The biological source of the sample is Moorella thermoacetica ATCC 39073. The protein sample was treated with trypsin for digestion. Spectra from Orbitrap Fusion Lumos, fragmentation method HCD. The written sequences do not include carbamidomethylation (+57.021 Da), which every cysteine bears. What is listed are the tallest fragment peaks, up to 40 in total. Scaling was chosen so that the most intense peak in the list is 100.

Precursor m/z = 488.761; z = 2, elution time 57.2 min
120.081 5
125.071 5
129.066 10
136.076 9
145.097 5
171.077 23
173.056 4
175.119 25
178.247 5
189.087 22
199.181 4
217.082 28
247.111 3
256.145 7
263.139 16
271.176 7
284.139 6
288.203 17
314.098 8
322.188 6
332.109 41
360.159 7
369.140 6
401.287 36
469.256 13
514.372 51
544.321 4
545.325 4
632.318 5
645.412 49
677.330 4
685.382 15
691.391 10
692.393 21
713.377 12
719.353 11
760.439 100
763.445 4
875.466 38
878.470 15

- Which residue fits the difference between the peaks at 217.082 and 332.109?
  The peaks are 115.027 apart, matching aspartate (D) with residue mass 115.027.

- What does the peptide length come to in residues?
  Its length is 8 residues.

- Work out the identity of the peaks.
  m/z 175.119: y1
m/z 189.087: a2
m/z 217.082: b2
m/z 271.176: y2-NH3
m/z 288.203: y2
m/z 314.098: b3-H2O
m/z 332.109: b3
m/z 360.159: int. DML
m/z 401.287: y3
m/z 514.372: y4
m/z 645.412: y5
m/z 760.439: y6
m/z 875.466: y7

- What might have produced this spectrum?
  TDDMLIIR
ID confidence: confident, 99%

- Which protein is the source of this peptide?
  Phenylacetate-coenzyme A ligase (Moth_0513, Q2RL46), residues 326 to 333; number of other genes with the same peptide: 2.

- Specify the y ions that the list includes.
  y1, y2, y3, y4, y5, y6 and y7.

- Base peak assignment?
  At m/z 760.439 the ion is y6, which denotes the last 6 residues (DMLIIR), charge 1+.

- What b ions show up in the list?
  b2 and b3.